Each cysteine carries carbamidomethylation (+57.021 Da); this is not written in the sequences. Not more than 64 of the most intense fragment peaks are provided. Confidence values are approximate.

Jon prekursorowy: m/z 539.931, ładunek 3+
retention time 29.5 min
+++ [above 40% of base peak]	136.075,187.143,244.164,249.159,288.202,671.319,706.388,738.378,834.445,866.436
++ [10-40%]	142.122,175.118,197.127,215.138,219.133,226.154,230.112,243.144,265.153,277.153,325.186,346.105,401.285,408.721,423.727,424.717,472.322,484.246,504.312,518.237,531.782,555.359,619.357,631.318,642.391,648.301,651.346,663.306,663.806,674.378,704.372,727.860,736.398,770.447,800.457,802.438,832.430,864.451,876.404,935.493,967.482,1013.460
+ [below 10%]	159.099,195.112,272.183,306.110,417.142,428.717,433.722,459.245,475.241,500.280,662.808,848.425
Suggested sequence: YIADK[+14.0157]HNMLGGCPK
Confidence: possible, 55%
Next best: YIAD[+14.0157]KHNMLGGCPK, unlikely, 35%
Too few site-determining ions to place the modification firmly.
Taxon: Schistosoma japonicum
Peak labels, taking the likeliest candidate:
249.159: a2
136.075: imm Y
244.164: y2
671.319: y12^2+
518.237: y5
631.318: y6
226.154: y2-18
277.153: b2
727.860: y13^2+
876.404: y8
1013.460: y9
428.717: b7^2+
662.808: y12-17^2+

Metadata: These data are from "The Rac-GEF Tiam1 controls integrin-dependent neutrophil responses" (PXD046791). The sample comes from Mus musculus. Conditions of this sample: material: neutrophils; treatment: fMLP; bait GST-Rac1-G15A; extract: GST-Rac1-G15A pull-down, high-pH reversed-phase fractions. Proteins were digested with trypsin. Fragment spectra were generated by HCD and measured on Orbitrap Fusion Lumos.